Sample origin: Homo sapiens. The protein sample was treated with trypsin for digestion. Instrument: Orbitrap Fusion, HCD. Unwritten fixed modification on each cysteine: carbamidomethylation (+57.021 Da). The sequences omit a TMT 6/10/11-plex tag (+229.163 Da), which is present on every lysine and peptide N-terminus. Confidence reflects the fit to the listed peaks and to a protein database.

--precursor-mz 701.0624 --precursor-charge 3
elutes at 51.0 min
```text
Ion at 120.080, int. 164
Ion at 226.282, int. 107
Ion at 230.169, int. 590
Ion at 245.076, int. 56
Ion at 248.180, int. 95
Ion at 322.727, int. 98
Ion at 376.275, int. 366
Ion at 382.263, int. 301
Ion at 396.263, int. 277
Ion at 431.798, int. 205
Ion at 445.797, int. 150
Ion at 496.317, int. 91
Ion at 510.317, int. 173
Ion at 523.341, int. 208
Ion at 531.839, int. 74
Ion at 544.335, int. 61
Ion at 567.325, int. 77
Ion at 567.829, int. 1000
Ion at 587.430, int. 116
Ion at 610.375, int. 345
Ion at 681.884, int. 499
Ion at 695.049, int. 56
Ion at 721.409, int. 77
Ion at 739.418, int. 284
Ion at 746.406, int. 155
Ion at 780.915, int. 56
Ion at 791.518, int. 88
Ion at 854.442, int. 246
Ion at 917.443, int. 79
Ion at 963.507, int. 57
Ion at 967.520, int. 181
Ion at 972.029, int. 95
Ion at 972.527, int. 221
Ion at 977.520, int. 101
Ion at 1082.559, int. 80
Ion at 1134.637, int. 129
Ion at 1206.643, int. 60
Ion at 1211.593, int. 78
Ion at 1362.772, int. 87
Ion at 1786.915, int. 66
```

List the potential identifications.
1. KGFVEDLDESFK, 99%

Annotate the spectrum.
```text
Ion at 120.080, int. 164 F immonium
Ion at 226.282, int. 107 n/a
Ion at 230.169, int. 590 whole tag
Ion at 245.076, int. 56 int(ED)
Ion at 248.180, int. 95 n/a
Ion at 322.727, int. 98 b2++
Ion at 376.275, int. 366 y1+
Ion at 382.263, int. 301 n/a
Ion at 396.263, int. 277 b3++
Ion at 431.798, int. 205 n/a
Ion at 445.797, int. 150 b4++
Ion at 496.317, int. 91 n/a
Ion at 510.317, int. 173 b5++
Ion at 523.341, int. 208 y2+
Ion at 531.839, int. 74 n/a
Ion at 544.335, int. 61 n/a
Ion at 567.325, int. 77 n/a
Ion at 567.829, int. 1000 b6++
Ion at 587.430, int. 116 b1+
Ion at 610.375, int. 345 y3+
Ion at 681.884, int. 499 b8++
Ion at 695.049, int. 56 p-H2O+++
Ion at 721.409, int. 77 y4-H2O+
Ion at 739.418, int. 284 y4+
Ion at 746.406, int. 155 b9++
Ion at 780.915, int. 56 b10-H2O++
Ion at 791.518, int. 88 b3+
Ion at 854.442, int. 246 y5+
Ion at 917.443, int. 79 n/a
Ion at 963.507, int. 57 n/a
Ion at 967.520, int. 181 y6+
Ion at 972.029, int. 95 n/a
Ion at 972.527, int. 221 n/a
Ion at 977.520, int. 101 n/a
Ion at 1082.559, int. 80 y7+
Ion at 1134.637, int. 129 b6+
Ion at 1206.643, int. 60 n/a
Ion at 1211.593, int. 78 y8+
Ion at 1362.772, int. 87 b8+
Ion at 1786.915, int. 66 n/a
```

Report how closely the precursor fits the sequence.
Calculated m/z: 701.0643; error: -2.8 ppm.